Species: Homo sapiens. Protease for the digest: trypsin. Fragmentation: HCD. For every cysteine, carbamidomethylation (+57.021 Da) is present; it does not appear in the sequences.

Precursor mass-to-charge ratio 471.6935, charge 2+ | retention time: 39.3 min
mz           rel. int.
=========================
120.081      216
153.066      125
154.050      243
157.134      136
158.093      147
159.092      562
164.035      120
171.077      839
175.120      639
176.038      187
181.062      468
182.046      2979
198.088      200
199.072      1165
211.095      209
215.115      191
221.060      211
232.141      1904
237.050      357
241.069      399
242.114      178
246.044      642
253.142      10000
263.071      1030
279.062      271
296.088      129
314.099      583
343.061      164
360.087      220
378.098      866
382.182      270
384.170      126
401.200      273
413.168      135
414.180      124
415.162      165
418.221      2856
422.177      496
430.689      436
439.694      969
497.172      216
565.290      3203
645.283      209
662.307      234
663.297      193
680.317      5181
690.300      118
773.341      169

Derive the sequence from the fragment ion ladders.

The neutral mass calculated from the precursor m/z 471.6935 and charge 2+ is 941.372 Da.

y series, C-terminal residue first, counted from water plus a proton (19.018):
y1 175.120: +156.102 = R
y2 232.141: +57.021 = G
y3 418.221: +186.080 = W
y4 565.290: +147.069 = F
y5 680.317: +115.027 = D
Delta (MH+ - last y): 262.06 = tentatively D + M(+15.99), or M + M, order unknown

b series read N-terminus first; origin at a proton (1.007):
b2 263.071: +262.064 = tentatively D + M(+15.99), or M + M, order unknown
b3 378.098: +115.027 = D

The steps fix (262.064 Da)DFWGR, where a mass stands for residues that they leave open.

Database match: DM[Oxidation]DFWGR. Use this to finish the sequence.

DM[Oxidation] weighs 262.062, for the gap of 262.064.
Its calculated mass is 941.370 Da, and the precursor gives 941.372.

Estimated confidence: very high
Identified fragments: 175.120 y1+ | 232.141 y2+ | 418.221 y3+ | 565.290 y4+ | 680.317 y5+ | 414.180 y6++ | 263.071 b2+ | 378.098 b3+ | 158.093 y1-NH3+ | 215.115 y2-NH3+ | 662.307 y5-H2O+ | 663.297 y5-NH3+ | 382.182 y6-CH4SO++ | 199.072 b2-CH4SO+ | 314.099 b3-CH4SO+ | 360.087 b3-H2O+ | 439.694 p-CH4SO++ | 120.081 Imm-F | 159.092 Imm-W